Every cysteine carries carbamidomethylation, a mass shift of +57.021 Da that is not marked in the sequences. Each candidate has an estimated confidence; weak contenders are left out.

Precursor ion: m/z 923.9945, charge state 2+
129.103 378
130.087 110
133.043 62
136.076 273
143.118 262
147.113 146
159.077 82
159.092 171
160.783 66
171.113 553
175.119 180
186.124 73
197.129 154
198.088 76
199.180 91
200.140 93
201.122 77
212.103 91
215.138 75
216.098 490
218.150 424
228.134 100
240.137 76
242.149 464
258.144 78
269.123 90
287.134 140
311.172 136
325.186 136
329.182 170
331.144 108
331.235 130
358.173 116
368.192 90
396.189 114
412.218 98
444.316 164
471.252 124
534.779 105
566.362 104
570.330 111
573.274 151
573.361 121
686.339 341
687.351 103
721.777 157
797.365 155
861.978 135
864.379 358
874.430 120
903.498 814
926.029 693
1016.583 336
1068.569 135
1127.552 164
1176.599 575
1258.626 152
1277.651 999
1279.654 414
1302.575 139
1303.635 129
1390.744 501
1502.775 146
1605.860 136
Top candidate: VAASQLTCLGCLELIAK
Assignment confidence: firm, 99%
Other contenders: none
PTMs: only the fixed ones | Molecular formula: C79H139N21O25S2 | Matched intensity: 59% | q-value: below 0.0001 | Protein match: UDP-N-acetylglucosamine--peptide N-acetylglucosaminyltransferase 110 kDa subunit (OGT, O15294) | Residues: 955-971 | Measured neutral mass: 1845.974 Da | Residues the ladder does not order: V1-A2, G10-L12
Fragment ions: y1-H2O = 129.10 | y1-NH3 = 130.09 | imm. C(cam) = 133.04 | a2 = 143.12 | y1 = 147.11 | AS internal = 159.08 | b2 = 171.11 | LT-H2O internal = 197.13 | SQ-H2O internal = 198.09 | y2-H2O = 200.14 | y2-NH3 = 201.12 | LT internal = 215.14 | SQ internal = 216.10 | y2 = 218.15 | b3 = 242.15 | ASQ-H2O internal = 269.12 | ASQ internal = 287.13 | b4-H2O = 311.17 | b4 = 329.18 | CLG internal = 331.14 | y3 = 331.24 | AASQ internal = 358.17 | y4 = 444.32 | b6 = 570.33 | y5 = 573.36 | y8 = 903.50 | y9 = 1016.58 | y10 = 1176.60 | y11 = 1277.65 | y12 = 1390.74

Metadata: The sample was prepared from Homo sapiens. Sample conditions: strain: HEK293T; material: cells; treatment: paclitaxel (mitotic arrest); time: mitosis; medium: DMEM with 10% fetal bovine serum; extract: anti-FLAG immunoprecipitation, in-gel digest. The digestion used trypsin. Spectra from Q Exactive HF, fragmentation method HCD.